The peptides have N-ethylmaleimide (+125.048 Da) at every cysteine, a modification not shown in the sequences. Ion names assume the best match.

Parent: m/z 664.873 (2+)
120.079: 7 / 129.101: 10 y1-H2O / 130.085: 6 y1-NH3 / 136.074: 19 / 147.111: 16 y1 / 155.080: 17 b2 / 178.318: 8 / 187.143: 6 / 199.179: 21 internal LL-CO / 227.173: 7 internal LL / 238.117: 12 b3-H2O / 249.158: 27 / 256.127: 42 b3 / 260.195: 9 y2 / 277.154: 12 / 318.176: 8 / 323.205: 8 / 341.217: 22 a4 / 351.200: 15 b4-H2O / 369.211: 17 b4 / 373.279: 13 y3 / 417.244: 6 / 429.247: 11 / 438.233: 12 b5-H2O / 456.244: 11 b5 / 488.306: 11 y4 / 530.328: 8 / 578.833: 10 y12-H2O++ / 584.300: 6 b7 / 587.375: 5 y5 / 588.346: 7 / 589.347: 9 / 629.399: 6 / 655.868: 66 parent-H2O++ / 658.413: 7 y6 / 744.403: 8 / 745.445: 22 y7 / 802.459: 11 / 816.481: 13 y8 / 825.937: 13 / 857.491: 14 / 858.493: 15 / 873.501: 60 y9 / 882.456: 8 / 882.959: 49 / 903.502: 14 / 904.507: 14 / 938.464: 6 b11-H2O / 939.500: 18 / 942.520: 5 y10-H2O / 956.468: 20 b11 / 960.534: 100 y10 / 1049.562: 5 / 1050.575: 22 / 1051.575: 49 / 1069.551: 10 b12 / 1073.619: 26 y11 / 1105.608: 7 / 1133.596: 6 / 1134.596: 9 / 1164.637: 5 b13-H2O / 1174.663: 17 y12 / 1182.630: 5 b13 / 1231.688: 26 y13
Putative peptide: PGTLSGASAVDLLK
Certainty: confident, 99%
Other candidates: -
Formula: C58H101N15O20; Explained intensity: 61%; Bonds covered: 13 of 13; Measured neutral mass: 1327.731 Da

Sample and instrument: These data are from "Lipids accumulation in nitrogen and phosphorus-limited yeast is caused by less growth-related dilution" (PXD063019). Species listed for the study: Yarrowia lipolytica and Rhodotorula toruloides. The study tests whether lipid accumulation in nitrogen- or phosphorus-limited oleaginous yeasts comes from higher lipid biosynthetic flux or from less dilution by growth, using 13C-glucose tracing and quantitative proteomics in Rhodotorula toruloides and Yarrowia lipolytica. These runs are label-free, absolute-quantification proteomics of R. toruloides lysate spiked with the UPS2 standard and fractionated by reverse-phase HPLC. Experimental condition: strain: IFO0880; material: cells; method: label-free data-dependent acquisition, Orbitrap Fusion Lumos. The protease here was trypsin. Acquired with HCD fragmentation.